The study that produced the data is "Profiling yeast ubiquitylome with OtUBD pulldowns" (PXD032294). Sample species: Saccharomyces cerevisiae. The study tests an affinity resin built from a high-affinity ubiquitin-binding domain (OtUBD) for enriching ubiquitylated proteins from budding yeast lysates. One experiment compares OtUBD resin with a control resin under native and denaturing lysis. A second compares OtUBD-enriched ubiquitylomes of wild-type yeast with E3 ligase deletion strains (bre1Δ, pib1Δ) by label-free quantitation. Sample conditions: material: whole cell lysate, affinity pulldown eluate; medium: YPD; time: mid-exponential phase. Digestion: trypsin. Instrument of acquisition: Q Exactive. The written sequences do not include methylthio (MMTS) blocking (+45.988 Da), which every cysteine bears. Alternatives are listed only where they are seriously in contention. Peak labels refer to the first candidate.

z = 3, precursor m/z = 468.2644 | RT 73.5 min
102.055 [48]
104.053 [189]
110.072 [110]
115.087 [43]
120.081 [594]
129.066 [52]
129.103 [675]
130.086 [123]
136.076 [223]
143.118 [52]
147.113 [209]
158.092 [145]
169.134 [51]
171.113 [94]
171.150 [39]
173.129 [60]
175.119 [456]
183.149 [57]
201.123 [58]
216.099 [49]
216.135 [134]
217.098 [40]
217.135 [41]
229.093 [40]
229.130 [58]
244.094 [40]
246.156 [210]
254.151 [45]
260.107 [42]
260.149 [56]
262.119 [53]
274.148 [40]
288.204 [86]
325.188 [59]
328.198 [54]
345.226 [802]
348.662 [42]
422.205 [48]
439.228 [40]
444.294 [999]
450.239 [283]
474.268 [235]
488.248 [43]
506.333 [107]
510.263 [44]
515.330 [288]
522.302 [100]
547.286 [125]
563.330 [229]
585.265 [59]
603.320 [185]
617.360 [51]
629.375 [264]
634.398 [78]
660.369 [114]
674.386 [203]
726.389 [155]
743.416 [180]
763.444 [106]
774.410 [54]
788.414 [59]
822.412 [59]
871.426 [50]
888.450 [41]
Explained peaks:
175.119: y1 +R
246.156: y2 +A
345.226: y3 +V
444.294: y4 +V
515.330: y5 +A
629.375: y6 +N
743.416: y7 +N
216.135: b2 +SK
450.239: b4 +FS
547.286: b5 +P
274.148: b5++
660.369: b6 +L
774.410: b7 +N
888.450: b8 +N
158.092: y1-NH3
229.130: y2-NH3
328.198: y3-NH3
726.389: y7-NH3
871.426: b8-NH3
143.118: AV-CO internal
171.113: AV internal
229.093: NN internal
325.188: PLN internal
439.228: PLNN internal
120.081: imm. F
Possible identities:
1) SKFSPLNNAVVAR, 98%
Mods: none; Molecular formula: C62H103N19O18; Precursor mass error: -1.1 ppm; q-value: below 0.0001; From protein: Palmitoyltransferase AKR1 (AKR1, P39010); Location: 483-495; Species: Saccharomyces cerevisiae; Measured neutral mass: 1401.771 Da